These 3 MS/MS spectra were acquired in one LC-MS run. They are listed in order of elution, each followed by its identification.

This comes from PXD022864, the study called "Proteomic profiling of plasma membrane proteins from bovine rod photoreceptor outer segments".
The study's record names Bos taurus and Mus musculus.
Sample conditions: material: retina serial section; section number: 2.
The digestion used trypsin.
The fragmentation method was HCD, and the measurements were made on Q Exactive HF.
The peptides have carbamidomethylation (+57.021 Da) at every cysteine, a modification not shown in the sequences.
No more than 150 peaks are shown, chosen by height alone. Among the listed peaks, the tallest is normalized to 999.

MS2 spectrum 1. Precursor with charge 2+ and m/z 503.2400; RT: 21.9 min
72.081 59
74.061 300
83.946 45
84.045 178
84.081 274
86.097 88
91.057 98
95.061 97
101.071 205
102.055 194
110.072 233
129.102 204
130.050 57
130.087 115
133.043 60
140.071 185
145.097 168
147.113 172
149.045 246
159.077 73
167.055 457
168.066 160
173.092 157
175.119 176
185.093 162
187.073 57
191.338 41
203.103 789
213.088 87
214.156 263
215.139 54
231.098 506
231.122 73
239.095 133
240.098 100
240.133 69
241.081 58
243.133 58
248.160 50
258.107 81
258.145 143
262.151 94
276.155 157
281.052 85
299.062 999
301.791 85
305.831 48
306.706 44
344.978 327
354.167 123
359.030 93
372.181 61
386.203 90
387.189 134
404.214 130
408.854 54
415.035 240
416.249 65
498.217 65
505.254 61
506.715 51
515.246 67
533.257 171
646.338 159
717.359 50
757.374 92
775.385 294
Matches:
1) TEELEQEK - firm
Error: -0.8 ppm; Intensity explained: 43%; Taxon: Mus musculus; Measured neutral mass: 1004.465 Da
Explained peaks: 203.103 = a_2+, 231.098 = b_2+, 74.061 = a_1+, 775.385 = y_6+, 84.081 = Imm-K-NH3, 101.071 = Imm-Q, 129.102 = y_1-H2O+, 102.055 = Imm-E, 84.045 = Imm-E-H2O, 147.113 = y_1+, 533.257 = y_4+, 646.338 = y_5+, 276.155 = y_2+, 258.145 = y_2-H2O+, 387.189 = y_3-NH3+, 404.214 = y_3+, 130.087 = y_1-NH3+, 757.374 = y_6-H2O+, 386.203 = y_3-H2O+, 86.097 = Imm-L/I, 213.088 = b_2-H2O+, 515.246 = y_4-H2O+

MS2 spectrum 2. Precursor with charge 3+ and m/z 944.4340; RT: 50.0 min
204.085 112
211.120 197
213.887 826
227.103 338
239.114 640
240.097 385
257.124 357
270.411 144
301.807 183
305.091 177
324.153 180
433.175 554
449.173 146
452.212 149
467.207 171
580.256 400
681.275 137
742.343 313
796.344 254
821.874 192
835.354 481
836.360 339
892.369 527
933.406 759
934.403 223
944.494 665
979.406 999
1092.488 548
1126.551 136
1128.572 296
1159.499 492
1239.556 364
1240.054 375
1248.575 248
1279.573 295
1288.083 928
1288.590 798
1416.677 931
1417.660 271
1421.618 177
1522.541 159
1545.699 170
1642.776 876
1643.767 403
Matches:
1) QQPPEGATNEHPEPAGVLSGPGSVCCR - good
Error: +1.4 ppm; Intensity explained: 62%; Taxon: Mus musculus; Measured neutral mass: 2830.280 Da
Explained peaks: 979.406 = y_9+, 1416.677 = y_14+, 1288.083 = y_25++, 1642.776 = y_16+, 1288.590 = y_25++ iso1, 239.114 = b_2-H2O+, 1092.488 = y_10+, 892.369 = y_8+, 835.354 = y_7+, 1643.767 = y_16+ iso1, 240.097 = b_2-NH3+, 1240.054 = y_24++ iso1, 1239.556 = y_24++, 257.124 = b_2+, 836.360 = y_7+ iso1, 227.103 = internal-PE, 1279.573 = y_25-NH3++, 1248.575 = y_12+, 821.874 = y_16++, 324.153 = internal-PPE, 1545.699 = y_15+, 452.212 = internal-QPPE, 681.275 = y_5+

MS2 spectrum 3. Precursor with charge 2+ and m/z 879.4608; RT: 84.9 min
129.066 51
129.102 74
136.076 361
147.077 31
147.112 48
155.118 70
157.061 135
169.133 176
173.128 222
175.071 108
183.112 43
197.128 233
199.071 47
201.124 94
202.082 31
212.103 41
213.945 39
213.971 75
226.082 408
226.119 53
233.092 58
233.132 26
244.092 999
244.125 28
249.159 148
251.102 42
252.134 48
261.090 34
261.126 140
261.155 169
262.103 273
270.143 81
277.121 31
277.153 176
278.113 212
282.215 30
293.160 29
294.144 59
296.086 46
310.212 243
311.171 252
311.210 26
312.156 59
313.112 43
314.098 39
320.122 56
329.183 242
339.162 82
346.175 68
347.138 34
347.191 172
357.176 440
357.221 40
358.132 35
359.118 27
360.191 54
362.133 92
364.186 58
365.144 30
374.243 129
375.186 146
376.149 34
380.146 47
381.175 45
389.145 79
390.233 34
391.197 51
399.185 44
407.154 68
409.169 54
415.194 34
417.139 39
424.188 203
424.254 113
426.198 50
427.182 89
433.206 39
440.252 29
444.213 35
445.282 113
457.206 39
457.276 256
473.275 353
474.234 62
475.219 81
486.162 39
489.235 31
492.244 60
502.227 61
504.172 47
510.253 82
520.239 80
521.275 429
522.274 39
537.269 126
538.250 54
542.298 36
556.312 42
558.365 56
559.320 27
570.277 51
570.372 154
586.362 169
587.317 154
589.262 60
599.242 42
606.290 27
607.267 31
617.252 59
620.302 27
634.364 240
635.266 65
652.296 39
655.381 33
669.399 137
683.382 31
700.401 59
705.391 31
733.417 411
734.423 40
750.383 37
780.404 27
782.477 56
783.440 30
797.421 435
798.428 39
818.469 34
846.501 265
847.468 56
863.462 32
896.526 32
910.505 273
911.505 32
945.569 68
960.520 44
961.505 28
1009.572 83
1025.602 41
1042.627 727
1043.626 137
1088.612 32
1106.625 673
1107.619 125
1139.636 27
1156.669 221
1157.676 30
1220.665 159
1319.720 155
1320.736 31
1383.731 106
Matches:
1) SSSIYNPVIYIM[Oxidation]LNK - firm
Error: +0.1 ppm; Intensity explained: 57%; Taxon: Mus musculus; Measured neutral mass: 1756.907 Da
Explained peaks: 244.092 = b_3-H2O+, 1042.627 = y_9-CH4SO+, 1106.625 = y_9+, 357.176 = b_4-H2O+, 797.421 = y_6+, 521.275 = y_4+, 136.076 = Imm-Y, 473.275 = internal-PVIY, 262.103 = b_3+, 910.505 = y_7+, 846.501 = y_7-CH4SO+, 457.276 = y_4-CH4SO+, 311.171 = internal-NPV, 310.212 = internal-PVI, 634.364 = y_5+, 1156.669 = y_10-CH4SO+, 424.188 = internal-YIM[Oxidation], 347.191 = a_4+, 586.362 = internal-PVIYI, 261.155 = y_2+, 1220.665 = y_10+, 375.186 = b_4+, 1043.626 = y_9-CH4SO+ iso1, 157.061 = b_2-H2O+, 374.243 = y_3+, 1107.619 = y_9+ iso1, 424.254 = internal-NPVI, 175.071 = b_2+, 1383.731 = y_11+, 1009.572 = y_8+, 510.253 = a_5+, 520.239 = b_5-H2O+, 129.102 = y_1-H2O+, 346.175 = internal-SIY-H2O, 945.569 = y_8-CH4SO+, 635.266 = b_6-NH3+, 474.234 = internal-YNPV, 364.186 = internal-SIY, 538.250 = b_5+, 391.197 = internal-IYN, 147.112 = y_1+, 798.428 = y_6+ iso1, 652.296 = b_6+, 522.274 = y_4+ iso1, 911.505 = y_7+ iso1, 147.077 = a_2+, 1157.676 = y_10-CH4SO+ iso1, 961.505 = b_9+